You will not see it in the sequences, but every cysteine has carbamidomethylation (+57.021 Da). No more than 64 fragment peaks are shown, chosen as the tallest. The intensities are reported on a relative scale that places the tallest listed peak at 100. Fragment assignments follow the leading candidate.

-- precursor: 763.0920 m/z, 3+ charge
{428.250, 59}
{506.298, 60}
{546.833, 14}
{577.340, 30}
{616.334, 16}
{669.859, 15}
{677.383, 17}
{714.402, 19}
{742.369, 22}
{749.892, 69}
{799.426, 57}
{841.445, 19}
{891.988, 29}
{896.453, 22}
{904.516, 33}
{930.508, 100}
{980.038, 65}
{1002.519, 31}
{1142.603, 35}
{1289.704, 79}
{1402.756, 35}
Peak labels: 506.298 is y4+; 577.340 is y5+; 904.516 is y8+; 1289.704 is y12+; 930.508 is y17++; 980.038 is y18++; 428.250 is b4+; 1142.603 is b11+; 749.892 is b14++; 799.426 is b15++
Top candidate: AEKVAEEKLGSQLDVLAPVKY
Probability: 90%
Competing matches: none found
Modifications: none
Molecular formula: C103H171N25O33
Matched intensity: 71%
Bond coverage: 9 of 20
Neutral mass: 2286.254 Da

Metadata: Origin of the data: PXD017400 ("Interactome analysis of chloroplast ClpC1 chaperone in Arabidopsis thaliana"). Material from Arabidopsis thaliana was analysed. Sample details: material: rosette leaf, StrepTactin affinity eluate. The proteins underwent trypsin digestion. Acquisition instrument: Q Exactive.